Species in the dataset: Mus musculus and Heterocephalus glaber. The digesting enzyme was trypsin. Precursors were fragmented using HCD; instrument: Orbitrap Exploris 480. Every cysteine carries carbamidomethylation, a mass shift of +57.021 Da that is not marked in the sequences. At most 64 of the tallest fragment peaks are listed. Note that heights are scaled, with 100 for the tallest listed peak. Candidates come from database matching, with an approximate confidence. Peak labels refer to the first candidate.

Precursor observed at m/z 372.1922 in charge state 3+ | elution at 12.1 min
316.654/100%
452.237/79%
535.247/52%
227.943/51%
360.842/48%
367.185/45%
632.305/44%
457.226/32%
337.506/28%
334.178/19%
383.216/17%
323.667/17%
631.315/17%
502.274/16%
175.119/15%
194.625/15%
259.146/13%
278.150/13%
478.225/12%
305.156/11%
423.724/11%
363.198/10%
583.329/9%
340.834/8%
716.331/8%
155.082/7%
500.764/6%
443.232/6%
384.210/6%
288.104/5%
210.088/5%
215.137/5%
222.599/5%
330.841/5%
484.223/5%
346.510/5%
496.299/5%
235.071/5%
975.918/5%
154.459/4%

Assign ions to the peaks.
175.119 → y1 +R
194.625 → y3++ +GR
259.146 → y4++ +E
323.667 → y5++ +E
367.185 → y6++ +S
423.724 → y7++ +L
452.237 → y8++ +G
500.764 → y9++ +P
334.178 → y9+++
716.331 → y6-NH3
443.232 → y8-H2O++

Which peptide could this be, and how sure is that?
NPGLSEEGRR
Conf.: confident, 99%
Other possibilities: none in contention